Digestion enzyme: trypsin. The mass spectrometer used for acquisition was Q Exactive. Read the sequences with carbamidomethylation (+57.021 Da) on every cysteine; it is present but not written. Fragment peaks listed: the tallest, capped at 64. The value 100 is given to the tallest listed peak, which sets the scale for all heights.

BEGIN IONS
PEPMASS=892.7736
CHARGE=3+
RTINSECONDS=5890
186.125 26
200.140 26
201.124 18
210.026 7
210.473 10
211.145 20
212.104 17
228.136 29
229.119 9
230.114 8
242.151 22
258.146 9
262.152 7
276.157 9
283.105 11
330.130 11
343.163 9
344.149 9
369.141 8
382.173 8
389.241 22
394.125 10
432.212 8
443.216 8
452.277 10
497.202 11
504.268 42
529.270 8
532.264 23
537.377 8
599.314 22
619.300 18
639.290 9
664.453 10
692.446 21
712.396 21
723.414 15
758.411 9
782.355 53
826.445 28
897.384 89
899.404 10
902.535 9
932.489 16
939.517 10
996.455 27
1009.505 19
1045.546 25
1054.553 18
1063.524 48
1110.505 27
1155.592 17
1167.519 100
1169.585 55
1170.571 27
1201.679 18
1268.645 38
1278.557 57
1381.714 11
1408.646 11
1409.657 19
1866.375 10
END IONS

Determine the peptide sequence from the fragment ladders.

Charge 3+ and m/z 892.7736 put the neutral mass of the precursor at 2675.299 Da.

Here is the y series, read from the C-terminus and starting from water plus a proton (19.018):
y2 276.157: +257.139 = a mass that would fit E + K, or R + T
y3 389.241: +113.084 = L/I
y4 504.268: +115.027 = D
y5 619.300: +115.032 = D
y6 782.355: +163.055 = Y
y7 897.384: +115.029 = D
y8 996.455: +99.071 = V
y9 1110.505: +114.050 = N
y10 1167.519: +57.014 = G
y12 1408.646: +241.127 = a mass that would fit L/I + Q
The gap from the last y ion to the whole peptide (MH+) is 1267.66, which corresponds to a gap (residues unknown)

b ladder, starting at 1.007 for a proton, read from the N-terminus:
b2 186.125: +185.118 = a mass that would fit G + K
b? 599.314: +413.189 = a gap (residues unknown)
b? 712.396: +113.082 = L/I
b? 826.445: +114.049 = N
b? 939.517: +113.072 = L/I
b? 1054.553: +115.036 = D
b? 1169.585: +115.032 = D
b? 1268.645: +99.060 = V
b? 1381.714: +113.069 = L/I

Across the two ladders, b 1381.714 to the complement of y 1167.519: 128.08 = Q

These steps get as far as [gap 185.118][gap 413.189]LNLDDVLQGNVDYDDL[gap 257.139], leaving the gaps open. Each L may be isoleucine.

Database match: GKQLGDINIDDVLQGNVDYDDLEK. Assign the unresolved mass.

185.118 = GK (calculated 185.116)
413.189 = QLGD (calculated 413.191)
257.139 = EK (calculated 257.138)
Calculated mass 2675.293 Da; observed 2675.299 Da.

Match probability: 99%
What each peak is: 276.157 is y2, 389.241 is y3, 504.268 is y4, 619.300 is y5, 782.355 is y6, 897.384 is y7, 996.455 is y8, 1110.505 is y9, 1167.519 is y10, 1408.646 is y12, 186.125 is b2, 599.314 is b6, 712.396 is b7, 826.445 is b8, 939.517 is b9, 1054.553 is b10, 1169.585 is b11, 1268.645 is b12, 1381.714 is b13, 258.146 is y2-H2O, 1278.557 is y11-NH3, 639.290 is y11-H2O++, 200.140 is internal-IN-CO, 201.124 is internal-DI-CO, 228.136 is internal-IN, 229.119 is internal-DI, 242.151 is internal-QL, 330.130 is internal-DDV, 343.163 is internal-DIN, 344.149 is internal-IDD, 394.125 is internal-DYD, 443.216 is internal-IDDV